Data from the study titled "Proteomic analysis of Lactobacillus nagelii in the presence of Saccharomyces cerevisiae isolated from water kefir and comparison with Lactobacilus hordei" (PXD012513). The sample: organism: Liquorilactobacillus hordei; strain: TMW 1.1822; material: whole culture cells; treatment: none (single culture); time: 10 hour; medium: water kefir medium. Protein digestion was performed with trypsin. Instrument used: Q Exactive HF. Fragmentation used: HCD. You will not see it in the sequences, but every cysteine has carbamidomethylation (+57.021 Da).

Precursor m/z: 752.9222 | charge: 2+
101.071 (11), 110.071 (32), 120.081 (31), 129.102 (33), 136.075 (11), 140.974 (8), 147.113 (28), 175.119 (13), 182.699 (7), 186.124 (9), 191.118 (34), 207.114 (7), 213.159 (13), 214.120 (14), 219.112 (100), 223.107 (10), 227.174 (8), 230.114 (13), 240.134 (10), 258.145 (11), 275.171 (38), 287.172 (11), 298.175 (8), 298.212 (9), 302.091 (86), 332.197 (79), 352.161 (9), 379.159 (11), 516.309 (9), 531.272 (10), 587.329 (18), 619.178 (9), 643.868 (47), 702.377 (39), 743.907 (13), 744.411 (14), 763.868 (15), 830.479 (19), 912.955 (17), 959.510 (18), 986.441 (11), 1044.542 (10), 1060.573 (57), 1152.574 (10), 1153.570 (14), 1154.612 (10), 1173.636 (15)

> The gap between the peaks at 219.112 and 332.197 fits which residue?
Peak-to-peak difference 113.085; matches leucine or isoleucine (L/I), residue mass 113.084.

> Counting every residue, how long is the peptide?
The peptide is 13 residues long.

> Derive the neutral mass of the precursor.
Neutral mass: 1503.830 Da; formula: (m/z − 1.00728) × 2.

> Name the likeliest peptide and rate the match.
#1 FAILTEKGEIQQK, 99%

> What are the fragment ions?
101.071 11 imm(Q)
110.071 32 ?
120.081 31 imm(F)
129.102 33 y1-H2O
136.075 11 ?
140.974 8 ?
147.113 28 y1
175.119 13 ?
182.699 7 ?
186.124 9 int KG
191.118 34 a2
207.114 7 ?
213.159 13 ?
214.120 14 ?
219.112 100 b2
223.107 10 ?
227.174 8 int IL
230.114 13 ?
240.134 10 ?
258.145 11 y2-NH3
275.171 38 y2
287.172 11 ?
298.175 8 ?
298.212 9 int AIL
302.091 86 ?
332.197 79 b3
352.161 9 ?
379.159 11 ?
516.309 9 y4
531.272 10 ?
587.329 18 y10++
619.178 9 ?
643.868 47 y11++
702.377 39 y6
743.907 13 precursor-H2O++
744.411 14 precursor-NH3++
763.868 15 ?
830.479 19 y7
912.955 17 ?
959.510 18 y8
986.441 11 ?
1044.542 10 ?
1060.573 57 y9
1152.574 10 ?
1153.570 14 ?
1154.612 10 ?
1173.636 15 y10

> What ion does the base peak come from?
m/z 219.112, ion b2, the first 2 residues (FA), charge 1+.

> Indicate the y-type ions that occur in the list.
y1, y2, y4, y6, y7, y8, y9, y10 and y11.

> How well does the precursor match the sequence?
The calculated m/z equals 752.9221; accordingly, the error equals +0.1 ppm.